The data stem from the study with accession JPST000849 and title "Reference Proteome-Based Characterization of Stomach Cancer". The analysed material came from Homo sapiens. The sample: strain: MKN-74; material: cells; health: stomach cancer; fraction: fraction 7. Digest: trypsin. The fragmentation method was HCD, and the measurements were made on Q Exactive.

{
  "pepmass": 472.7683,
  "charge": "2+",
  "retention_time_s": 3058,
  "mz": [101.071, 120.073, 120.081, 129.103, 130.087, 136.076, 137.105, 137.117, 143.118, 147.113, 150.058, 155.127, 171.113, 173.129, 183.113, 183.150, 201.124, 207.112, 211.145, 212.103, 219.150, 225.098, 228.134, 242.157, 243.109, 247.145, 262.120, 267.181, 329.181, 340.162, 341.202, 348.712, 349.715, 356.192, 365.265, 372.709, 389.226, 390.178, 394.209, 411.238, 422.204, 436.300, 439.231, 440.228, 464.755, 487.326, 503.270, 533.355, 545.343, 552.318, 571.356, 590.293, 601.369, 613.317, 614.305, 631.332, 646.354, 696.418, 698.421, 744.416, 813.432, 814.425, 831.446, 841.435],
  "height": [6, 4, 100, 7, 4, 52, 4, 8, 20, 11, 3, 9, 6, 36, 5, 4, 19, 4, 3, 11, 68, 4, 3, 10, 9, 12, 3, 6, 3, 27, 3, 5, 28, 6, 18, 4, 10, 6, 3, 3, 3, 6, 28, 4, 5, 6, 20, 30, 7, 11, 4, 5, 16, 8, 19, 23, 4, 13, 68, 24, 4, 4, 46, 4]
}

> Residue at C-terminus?
Lysine, written K.

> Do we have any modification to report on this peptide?
Yes. Modification entry: a heavy SILAC label on K8.

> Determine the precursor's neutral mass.
943.522 Da, which is the difference m/z − 1.00728 multiplied by 2.

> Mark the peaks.
imm. Q 101.07 | imm. F 120.08 | y1-H2O 137.12 | y1 155.13 | a2 173.13 | b2-H2O 183.11 | b2 201.12 | y2 242.16 | internal-SIQ 329.18 | internal-IQN 356.19 | y6(2+) 372.71 | y3 389.23 | internal-QNF 390.18 | y4 503.27 | y5-H2O 613.32 | y5-NH3 614.31 | y5 631.33 | y6 744.42 | y7-H2O 813.43 | y7-NH3 814.43 | y7 831.45

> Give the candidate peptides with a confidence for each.
LSIQNFSK(+8.01) - very strong, 99%

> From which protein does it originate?
Retinoblastoma-associated protein (RB1, P06400), residues 468 to 475.

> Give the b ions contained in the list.
b2.

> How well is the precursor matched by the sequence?
m/z calculated: 472.7682. Resulting error: +0.2 ppm.

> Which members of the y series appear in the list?
y1, y2, y3, y4, y5, y6 and y7.